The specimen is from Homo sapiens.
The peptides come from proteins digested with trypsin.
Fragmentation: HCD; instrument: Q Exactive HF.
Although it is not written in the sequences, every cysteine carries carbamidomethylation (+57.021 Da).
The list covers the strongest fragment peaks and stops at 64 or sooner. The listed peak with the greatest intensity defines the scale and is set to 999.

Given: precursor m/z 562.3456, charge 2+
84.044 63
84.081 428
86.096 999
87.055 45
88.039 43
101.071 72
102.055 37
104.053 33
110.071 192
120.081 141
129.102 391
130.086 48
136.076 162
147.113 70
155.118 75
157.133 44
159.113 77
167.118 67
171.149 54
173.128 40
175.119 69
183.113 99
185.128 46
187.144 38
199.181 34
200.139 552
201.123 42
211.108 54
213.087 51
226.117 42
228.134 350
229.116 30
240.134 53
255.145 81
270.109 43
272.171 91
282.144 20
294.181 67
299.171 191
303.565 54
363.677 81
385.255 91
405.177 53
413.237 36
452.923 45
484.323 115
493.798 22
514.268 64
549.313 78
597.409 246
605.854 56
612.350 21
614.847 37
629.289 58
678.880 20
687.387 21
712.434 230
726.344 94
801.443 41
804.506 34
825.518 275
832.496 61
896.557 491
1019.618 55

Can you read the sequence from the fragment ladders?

The neutral mass calculated from the precursor m/z 562.3456 and charge 2+ is 1122.677 Da.

y series, reading in from the C-terminus, initial value water plus a proton (19.018):
y1 175.119: +156.101 = R
y2 272.171: +97.052 = P
y3 385.255: +113.084 = L/I
y4 484.323: +99.068 = V
y5 597.409: +113.086 = L/I
y6 712.434: +115.025 = D
y7 825.518: +113.084 = L/I
y8 896.557: +71.039 = A
What is left from the last y ion to MH+: 227.13 = a gap that could be A + R, or L/I + N, or Q + V

b ladder from the N-terminus, baseline proton = 1.007:
b2 228.134: +227.127 = a gap that could be A + R, or L/I + N, or Q + V
b3 299.171: +71.037 = A

Result: {227.127}ALDLVLPR, incomplete where a mass is shown. L is written for L/I.

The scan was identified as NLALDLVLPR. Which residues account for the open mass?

227.127 = NL (calculated 227.127)
Peptide mass: 1122.676 Da (calculated).

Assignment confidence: confident
Peak labels: Imm-L/I at 86.10, a1 at 87.06, Imm-D at 88.04, internal-LA-CO at 157.13, y1 at 175.12, internal-LA at 185.13, a2 at 200.14, internal-LD-CO at 201.12, b2-NH3 at 211.11, b2 at 228.13, internal-LD at 229.12, y2-NH3 at 255.15, y2 at 272.17, b3-NH3 at 282.14, b3 at 299.17, y3 at 385.26, internal-LALD at 413.24, y4 at 484.32, y5 at 597.41, y6 at 712.43, y7 at 825.52, y8 at 896.56